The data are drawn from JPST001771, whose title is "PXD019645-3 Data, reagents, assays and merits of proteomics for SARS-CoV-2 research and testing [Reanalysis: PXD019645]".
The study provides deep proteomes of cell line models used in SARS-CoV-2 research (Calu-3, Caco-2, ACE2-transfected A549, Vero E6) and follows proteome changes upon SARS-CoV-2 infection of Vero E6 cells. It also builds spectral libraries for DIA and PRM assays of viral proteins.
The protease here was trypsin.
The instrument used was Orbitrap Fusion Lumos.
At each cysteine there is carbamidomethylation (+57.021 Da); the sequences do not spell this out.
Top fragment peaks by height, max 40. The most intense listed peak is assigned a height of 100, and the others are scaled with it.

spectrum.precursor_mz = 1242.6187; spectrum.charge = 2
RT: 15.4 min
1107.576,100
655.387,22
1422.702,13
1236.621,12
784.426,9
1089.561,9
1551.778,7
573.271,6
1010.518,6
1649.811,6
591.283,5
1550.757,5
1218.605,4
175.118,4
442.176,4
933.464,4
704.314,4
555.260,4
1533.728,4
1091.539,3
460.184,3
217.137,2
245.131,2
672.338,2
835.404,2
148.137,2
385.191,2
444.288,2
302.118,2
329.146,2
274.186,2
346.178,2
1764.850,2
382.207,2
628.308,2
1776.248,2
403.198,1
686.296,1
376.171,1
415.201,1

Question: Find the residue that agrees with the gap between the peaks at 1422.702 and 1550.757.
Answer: The gap comes to 128.055. The residue that fits is glutamine (Q), residue mass 128.059.

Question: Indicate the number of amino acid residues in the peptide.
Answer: 22 amino acid residues.

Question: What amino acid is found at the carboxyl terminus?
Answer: R, that is, arginine.

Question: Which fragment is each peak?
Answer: y1 +R = 175.118, y2 +V = 274.186, y4 +GL = 444.288, y6 +PN = 655.387, y7 +E = 784.426, y9 +PE = 1010.518, y10 +P = 1107.576, y11 +E = 1236.621, y12 +W = 1422.702, y13 +Q = 1550.757, y14 +V = 1649.811, b2 +ML = 245.131, b4 +SA = 403.198, b6 +ST = 591.283, b8 +ML = 835.404, y10-H2O = 1089.561, y11-H2O = 1218.605, y13-NH3 = 1533.728, b4-H2O = 385.191, b6-H2O = 573.271, b7-H2O = 704.314, a2 = 217.137, int(TML) = 346.178, int(PNGL) = 382.207

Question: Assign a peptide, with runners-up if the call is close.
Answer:
1. MLSASTMLVQWEPPEEPNGLVR [very strong]

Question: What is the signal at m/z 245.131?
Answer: The peak at m/z 245.131 belongs to b2, i.e. the first 2 residues (ML), charge 1+.

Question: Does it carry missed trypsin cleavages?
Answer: Zero.